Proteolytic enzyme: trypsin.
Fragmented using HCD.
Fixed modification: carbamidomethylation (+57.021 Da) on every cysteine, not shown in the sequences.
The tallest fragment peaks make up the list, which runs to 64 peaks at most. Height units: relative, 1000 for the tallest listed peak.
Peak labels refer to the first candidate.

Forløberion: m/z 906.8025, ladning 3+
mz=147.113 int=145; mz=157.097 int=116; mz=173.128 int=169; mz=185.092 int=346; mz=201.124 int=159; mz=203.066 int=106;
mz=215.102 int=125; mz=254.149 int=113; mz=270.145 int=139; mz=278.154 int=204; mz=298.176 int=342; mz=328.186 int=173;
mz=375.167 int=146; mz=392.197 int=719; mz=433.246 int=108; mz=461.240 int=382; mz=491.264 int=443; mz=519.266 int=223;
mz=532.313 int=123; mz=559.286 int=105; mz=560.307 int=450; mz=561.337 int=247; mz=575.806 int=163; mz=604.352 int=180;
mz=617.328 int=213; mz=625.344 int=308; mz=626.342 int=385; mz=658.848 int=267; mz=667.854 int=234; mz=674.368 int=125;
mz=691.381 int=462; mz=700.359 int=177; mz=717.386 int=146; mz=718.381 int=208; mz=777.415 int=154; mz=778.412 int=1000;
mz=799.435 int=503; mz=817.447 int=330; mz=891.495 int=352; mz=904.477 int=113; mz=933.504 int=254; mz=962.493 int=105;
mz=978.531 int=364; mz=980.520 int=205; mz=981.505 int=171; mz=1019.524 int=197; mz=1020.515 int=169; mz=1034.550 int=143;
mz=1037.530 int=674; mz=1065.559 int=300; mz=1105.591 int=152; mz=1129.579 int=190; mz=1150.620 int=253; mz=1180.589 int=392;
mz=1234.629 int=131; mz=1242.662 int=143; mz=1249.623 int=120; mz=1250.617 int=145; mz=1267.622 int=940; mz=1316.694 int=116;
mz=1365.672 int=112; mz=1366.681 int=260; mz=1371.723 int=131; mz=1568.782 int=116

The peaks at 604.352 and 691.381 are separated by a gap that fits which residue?
The gap is 87.029, which matches serine (S), residue mass 87.032.

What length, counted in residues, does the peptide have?
26 residues long.

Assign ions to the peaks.
147.113 (y1), 278.154 (y2), 392.197 (y3), 491.264 (y4), 604.352 (y5), 691.381 (y6), 778.412 (y7), 891.495 (y8), 978.531 (y9), 1065.559 (y10), 1180.589 (y11), 1267.622 (y12), 1366.681 (y13), 1568.782 (y15), 1129.579 (y22^2), 185.092 (b2), 298.176 (b3), 461.240 (b4), 560.307 (b5), 617.328 (b6), 718.381 (b7), 817.447 (b8), 1037.530 (b10), 1150.620 (b11), 375.167 (y3-NH3), 799.435 (b8-H2O), 962.493 (b9-H2O), 1019.524 (b10-H2O), 157.097 (a2), 433.246 (a4), 532.313 (a5), 173.128 (internal-TV-CO), 201.124 (internal-TV), 203.066 (internal-SD)

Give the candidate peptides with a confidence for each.
1. SPIYVGTVYGITTVSDSSISSLVNMK: high

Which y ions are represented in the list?
y1, y2, y3, y4, y5, y6, y7, y8, y9, y10, y11, y12, y13, y15 and y22.

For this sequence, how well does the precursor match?
With a calculated m/z of 906.8017, the error comes to +0.9 ppm.

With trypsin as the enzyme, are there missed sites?
The peptide contains none.